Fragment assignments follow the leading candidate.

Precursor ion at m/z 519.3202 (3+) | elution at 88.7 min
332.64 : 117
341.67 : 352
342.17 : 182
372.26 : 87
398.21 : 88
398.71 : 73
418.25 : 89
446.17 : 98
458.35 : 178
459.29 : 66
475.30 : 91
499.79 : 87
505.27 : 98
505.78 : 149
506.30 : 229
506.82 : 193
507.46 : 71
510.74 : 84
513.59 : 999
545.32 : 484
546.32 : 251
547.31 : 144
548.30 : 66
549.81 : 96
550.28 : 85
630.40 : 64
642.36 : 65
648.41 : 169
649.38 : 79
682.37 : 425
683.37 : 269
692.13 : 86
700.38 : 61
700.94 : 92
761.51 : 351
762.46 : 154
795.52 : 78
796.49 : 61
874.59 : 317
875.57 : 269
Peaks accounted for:
- 458.35: y4
- 545.32: y5 +S
- 682.37: y6 +H
- 341.67: y6++
- 795.52: y7 +L
- 398.21: y7++
- 505.78: y9++ +TL
- 418.25: b1 +(tmtpro)-I
- 648.41: b3 +ET
- 761.51: b4 +L
- 874.59: b5 +L
- 506.30: b6++ +H
- 549.81: b7++ +S
- 642.36: b9++ +AL
- 630.40: b3-H2O
- 513.59: parent-H2O+++
- 459.29: y4 iso1
- 649.38: b3 iso1
- 762.46: b4 iso1
Call: (tmtpro)-IETLLHSALVR (prob. 99%)
PTMs: a TMTpro tag on the N-terminus
Calculated mass: 1554.9418 Da
Mass error: -2.0 ppm
Intensity explained: 63%
Neutral mass: 1554.939 Da

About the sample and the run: This one is from Streptomyces formicae. Sample details: material: whole-cell biomass; medium: SFM agar; time: 5 days growth. Protein digestion was performed with trypsin. Acquisition details: instrument Orbitrap Eclipse, fragmentation CID. Fragment masses are of low resolution, good to about 0.5 m/z.